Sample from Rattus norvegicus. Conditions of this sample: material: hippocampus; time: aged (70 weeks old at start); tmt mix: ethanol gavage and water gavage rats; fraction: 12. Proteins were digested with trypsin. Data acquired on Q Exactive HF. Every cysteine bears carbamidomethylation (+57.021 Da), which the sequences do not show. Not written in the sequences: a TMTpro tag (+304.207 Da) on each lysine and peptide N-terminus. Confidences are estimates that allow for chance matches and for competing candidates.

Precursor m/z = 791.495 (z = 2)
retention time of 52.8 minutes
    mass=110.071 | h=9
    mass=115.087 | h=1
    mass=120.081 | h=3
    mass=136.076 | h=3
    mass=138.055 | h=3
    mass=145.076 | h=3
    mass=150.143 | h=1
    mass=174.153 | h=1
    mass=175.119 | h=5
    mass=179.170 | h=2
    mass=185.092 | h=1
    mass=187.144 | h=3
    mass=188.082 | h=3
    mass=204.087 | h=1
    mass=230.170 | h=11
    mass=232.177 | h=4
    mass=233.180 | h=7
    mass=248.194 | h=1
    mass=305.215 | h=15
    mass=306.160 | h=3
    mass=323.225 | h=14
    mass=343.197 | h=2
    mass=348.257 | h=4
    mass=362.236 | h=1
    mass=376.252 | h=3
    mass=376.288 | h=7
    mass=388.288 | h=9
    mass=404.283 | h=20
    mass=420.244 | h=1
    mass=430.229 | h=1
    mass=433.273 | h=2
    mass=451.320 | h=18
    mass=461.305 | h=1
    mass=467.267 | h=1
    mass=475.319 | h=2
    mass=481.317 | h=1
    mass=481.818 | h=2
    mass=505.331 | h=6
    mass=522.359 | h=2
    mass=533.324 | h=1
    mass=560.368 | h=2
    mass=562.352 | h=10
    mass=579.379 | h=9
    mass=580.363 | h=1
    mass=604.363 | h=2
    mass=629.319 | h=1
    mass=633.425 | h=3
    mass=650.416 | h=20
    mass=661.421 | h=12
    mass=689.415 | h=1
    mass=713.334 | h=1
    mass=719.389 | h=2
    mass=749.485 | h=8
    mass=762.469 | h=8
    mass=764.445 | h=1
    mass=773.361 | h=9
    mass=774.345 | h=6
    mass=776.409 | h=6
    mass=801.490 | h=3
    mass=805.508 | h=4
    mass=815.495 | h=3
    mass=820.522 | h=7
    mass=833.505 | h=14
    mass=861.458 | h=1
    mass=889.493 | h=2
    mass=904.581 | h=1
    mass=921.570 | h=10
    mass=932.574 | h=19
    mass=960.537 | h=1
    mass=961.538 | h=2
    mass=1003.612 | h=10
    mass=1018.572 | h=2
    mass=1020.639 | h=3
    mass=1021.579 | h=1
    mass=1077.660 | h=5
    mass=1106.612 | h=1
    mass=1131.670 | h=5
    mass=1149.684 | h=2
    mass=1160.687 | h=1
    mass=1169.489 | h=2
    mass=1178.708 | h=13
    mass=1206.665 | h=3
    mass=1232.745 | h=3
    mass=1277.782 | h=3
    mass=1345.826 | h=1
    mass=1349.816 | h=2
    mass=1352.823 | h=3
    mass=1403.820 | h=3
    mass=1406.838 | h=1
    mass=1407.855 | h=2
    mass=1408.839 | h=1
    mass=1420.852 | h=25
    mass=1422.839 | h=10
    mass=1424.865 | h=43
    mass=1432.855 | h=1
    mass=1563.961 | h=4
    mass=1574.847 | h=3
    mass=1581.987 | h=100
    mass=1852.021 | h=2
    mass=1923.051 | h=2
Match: VTGVITQGAK (uncertain, 50%) / VTGVTIQGAK (uncertain, 45%)
Two adjacent residues could be the other way round.
Precursor neutral mass: 1580.975 Da
Fragment assignments, assuming the first:
  451.320 y1
  522.359 y2
  579.379 y3
  921.570 y6
  1020.639 y7
  1077.660 y8
  1178.708 y9
  404.283 b1
  505.331 b2
  562.352 b3
  661.421 b4
  1003.612 b7
  1131.670 b9
  1160.687 y9-H2O
  376.288 a1
  633.425 a4
  1581.987 precursor
  343.197 int ITQ
  305.215 whole tag